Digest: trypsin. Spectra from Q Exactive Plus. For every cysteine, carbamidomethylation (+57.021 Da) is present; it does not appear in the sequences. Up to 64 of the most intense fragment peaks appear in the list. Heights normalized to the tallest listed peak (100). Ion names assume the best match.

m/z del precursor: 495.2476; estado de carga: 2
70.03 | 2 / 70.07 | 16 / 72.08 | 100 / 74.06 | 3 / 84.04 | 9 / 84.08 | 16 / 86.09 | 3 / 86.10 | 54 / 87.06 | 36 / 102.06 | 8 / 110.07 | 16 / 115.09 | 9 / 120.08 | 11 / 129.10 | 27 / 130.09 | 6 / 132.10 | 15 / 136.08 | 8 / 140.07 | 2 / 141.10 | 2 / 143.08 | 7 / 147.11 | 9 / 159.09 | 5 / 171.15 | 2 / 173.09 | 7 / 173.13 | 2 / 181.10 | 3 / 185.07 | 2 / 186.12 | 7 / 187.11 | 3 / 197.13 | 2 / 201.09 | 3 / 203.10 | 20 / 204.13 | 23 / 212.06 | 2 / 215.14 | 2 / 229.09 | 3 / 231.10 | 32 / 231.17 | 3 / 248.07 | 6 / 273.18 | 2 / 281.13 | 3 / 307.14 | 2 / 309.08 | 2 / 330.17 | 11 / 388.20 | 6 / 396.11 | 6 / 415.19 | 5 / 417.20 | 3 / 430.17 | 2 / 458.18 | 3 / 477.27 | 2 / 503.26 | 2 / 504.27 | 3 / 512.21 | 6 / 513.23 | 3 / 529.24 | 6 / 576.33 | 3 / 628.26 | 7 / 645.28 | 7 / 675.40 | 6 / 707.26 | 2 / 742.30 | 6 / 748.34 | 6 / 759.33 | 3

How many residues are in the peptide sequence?
Length: 9 residues.

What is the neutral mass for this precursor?
With 1.00728 as the proton mass, (m/z − 1.00728) × 2 = 988.481 Da.

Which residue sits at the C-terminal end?
L/I, that is, leucine or isoleucine.

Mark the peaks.
72.08 [imm(V)] | 74.06 [a1+] | 84.04 [imm(E-H2O)] | 86.10 [imm(L/I)] | 87.06 [imm(N)] | 102.06 [imm(E)] | 132.10 [y1+] | 187.11 [VS internal] | 203.10 [a2+] | 229.09 [NN internal] | 231.10 [b2+] | 231.17 [y2+] | 330.17 [b3+] | 415.19 [VSNN internal] | 417.20 [b4+] | 430.17 [SNNN internal] | 513.23 [b5-H2O+] | 628.26 [b6-NH3+] | 645.28 [b6+] | 742.30 [b7-NH3+] | 759.33 [b7+]

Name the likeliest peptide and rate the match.
TEVSNNNVL
Confidence in the match: secure

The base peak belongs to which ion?
At m/z 72.08: imm(V), corresponding to the immonium ion of valine.

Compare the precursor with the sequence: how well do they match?
With a calculated m/z of 495.2485, the error comes to -1.9 ppm.

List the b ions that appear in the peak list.
b2, b3, b4, b6 and b7.